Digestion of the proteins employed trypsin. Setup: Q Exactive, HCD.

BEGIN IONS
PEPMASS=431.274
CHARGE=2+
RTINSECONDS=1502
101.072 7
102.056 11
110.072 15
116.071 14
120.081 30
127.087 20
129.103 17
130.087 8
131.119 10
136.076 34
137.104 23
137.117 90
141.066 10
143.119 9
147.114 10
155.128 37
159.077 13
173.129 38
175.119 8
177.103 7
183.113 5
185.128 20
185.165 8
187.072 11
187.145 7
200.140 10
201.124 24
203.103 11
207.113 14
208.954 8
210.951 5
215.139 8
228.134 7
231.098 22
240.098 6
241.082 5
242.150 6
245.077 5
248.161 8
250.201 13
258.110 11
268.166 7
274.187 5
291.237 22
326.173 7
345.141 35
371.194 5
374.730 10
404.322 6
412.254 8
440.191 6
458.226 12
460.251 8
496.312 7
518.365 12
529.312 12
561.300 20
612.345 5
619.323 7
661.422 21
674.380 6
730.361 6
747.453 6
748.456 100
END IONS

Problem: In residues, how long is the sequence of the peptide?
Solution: Number of residues: 7.

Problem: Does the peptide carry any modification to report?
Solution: Yes, this peptide carries a heavy SILAC label on K6 and a heavy SILAC label on K7.

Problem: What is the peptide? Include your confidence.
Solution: LQESLK(+8)K(+8), 99%

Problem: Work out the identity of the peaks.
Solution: imm(Q) = 101.072; imm(E) = 102.056; y1-H2O = 137.117; y1 = 155.128; b2 = 242.150; y2 = 291.237; internal-QES = 345.141; b3 = 371.194; y6++ = 374.730; y3 = 404.322; b4 = 458.226; y6 = 748.456

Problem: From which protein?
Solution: Pyridoxal-dependent decarboxylase domain-containing protein 1 (PDXDC1, Q6P996, Homo sapiens), residues 367 to 373 (other genes whose proteins hold it: 1).

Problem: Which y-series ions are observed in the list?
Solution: y1, y2, y3 and y6.